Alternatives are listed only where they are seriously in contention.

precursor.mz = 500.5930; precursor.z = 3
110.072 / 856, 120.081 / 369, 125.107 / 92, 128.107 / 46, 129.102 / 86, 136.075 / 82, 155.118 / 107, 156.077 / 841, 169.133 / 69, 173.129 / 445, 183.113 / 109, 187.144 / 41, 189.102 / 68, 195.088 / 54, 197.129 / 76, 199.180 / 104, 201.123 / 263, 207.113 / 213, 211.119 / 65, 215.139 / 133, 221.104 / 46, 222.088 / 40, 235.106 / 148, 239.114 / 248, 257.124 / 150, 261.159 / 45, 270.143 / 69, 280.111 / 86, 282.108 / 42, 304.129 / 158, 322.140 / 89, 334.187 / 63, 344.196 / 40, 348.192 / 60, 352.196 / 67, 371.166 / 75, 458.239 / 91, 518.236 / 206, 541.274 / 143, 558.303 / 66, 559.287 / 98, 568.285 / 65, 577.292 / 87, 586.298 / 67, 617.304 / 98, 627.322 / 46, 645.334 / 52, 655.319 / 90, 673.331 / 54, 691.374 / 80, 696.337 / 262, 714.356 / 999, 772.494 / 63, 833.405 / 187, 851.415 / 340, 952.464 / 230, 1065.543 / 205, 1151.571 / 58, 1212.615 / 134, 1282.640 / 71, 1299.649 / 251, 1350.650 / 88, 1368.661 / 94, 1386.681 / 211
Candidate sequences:
- LSSFLTHPVFNTH [99%]
Modifications: none; Calculated mass: 1498.7569 Da; Error: +0.2 ppm; Observed mass: 1498.757 Da; Cleavage: one end was not made by the enzyme
Peak labels: imm. H 110.072 | imm. F 120.081 | y1 156.077 | int(PV-28) 169.133 | a2 173.129 | b2-18 183.113 | int(LT-28) 187.144 | int(PV) 197.129 | b2 201.123 | int(SF-28) 207.113 | int(LT) 215.139 | int(SF) 235.106 | y2-18 239.114 | y2 257.124 | int(FL) 261.159 | b3-18 270.143 | int(SSF-18) 304.129 | int(SSF) 322.140 | int(HPV) 334.187 | int(PVF) 344.196 | int(SFL) 348.192 | int(LTH) 352.196 | y3 371.166 | int(PVFN) 458.239 | y4 518.236 | int(PVFNT) 559.287 | y5 617.304 | y6 714.356 | y7-18 833.405 | y7 851.415 | y8 952.464 | y9 1065.543 | y10 1212.615 | y11 1299.649 | y12-18 1368.661 | y12 1386.681

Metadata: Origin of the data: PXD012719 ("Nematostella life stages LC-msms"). The sample comes from Nematostella vectensis. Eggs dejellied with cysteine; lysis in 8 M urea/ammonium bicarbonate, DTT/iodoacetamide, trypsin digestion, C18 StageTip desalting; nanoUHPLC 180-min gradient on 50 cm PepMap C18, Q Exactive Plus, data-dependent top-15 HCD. Proteolysis was carried out with trypsin. Fragment peaks have been charge-reduced to 1+ wherever their charge could be determined.